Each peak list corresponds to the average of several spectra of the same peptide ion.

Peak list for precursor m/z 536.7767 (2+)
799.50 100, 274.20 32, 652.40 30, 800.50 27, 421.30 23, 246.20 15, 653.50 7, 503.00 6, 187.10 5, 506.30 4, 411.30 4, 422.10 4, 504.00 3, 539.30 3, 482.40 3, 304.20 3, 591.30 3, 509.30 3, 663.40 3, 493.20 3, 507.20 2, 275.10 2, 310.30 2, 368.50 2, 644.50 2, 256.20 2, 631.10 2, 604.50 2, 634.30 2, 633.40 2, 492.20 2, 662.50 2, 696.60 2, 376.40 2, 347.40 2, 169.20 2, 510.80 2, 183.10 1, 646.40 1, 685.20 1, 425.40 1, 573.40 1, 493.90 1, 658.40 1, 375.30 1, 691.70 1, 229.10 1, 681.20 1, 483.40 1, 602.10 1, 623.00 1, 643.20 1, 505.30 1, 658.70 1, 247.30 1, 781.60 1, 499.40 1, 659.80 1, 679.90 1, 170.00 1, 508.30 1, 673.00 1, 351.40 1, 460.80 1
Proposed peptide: SWFIGATYK [0.99]
Chemical formula: C53H73N11O13
Calculated mass: 1071.5389 Da
Intensity explained: 75%
Bonds covered: 6 of 8
Species: Schizosaccharomyces pombe
Order taken from the database: S1-W2, Y8-K9
Annotated peaks: {"246.20": "a2", "274.20": "b2", "310.30": "y2", "411.30": "y3", "421.30": "b3", "422.10": "b3 M+1", "482.40": "y4", "483.40": "y4 M+1", "506.30": "a4", "539.30": "y5", "591.30": "b5", "652.40": "y6", "653.50": "y6 M+1", "799.50": "y7", "800.50": "y7 M+1"}

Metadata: Material from Schizosaccharomyces pombe was analysed. The fragmentation method was CID. The fragment scans are low resolution (about ±0.5 m/z).